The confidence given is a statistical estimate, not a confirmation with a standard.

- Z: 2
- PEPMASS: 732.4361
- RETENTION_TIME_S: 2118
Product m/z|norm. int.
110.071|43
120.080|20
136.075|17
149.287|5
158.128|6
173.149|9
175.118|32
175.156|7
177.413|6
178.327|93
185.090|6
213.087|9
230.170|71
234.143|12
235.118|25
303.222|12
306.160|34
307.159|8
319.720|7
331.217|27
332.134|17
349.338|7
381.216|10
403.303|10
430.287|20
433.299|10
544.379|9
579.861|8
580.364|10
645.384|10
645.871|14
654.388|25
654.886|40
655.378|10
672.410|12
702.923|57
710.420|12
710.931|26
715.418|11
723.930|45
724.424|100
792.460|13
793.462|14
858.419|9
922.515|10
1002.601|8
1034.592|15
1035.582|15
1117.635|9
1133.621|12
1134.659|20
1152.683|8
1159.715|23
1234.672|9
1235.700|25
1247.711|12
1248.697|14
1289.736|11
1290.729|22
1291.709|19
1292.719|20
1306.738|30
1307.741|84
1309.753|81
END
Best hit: [TMT6plex]-TVLEK[TMT6plex]EMR 0.95
Elemental formula: C58[13C]8H116N14[15N]2O18S; Mass error: -0.5 ppm; Bonds covered: 5 of 7; Protein's organism: Homo sapiens; Precursor neutral mass: 1462.858 Da; Residues whose order the peaks leave open: L3-E4, K5-E6
Fragment annotation:
175.118 y1
306.160 y2
792.460 y4
1034.592 y6
331.217 b1
430.287 b2
672.410 b4
579.861 b6^2+
1289.736 b7
645.384 b7^2+
303.222 a1
723.930 prec-NH3^2+
230.170 cleaved tag
580.364 b6^2+ isotope

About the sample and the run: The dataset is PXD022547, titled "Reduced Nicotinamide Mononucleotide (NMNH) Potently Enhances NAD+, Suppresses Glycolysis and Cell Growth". Origin (species): Homo sapiens. Sample conditions: material: cultured cells. Peptides were produced with trypsin as the protease. Mass spectrometer Orbitrap Fusion Lumos, fragmentation HCD.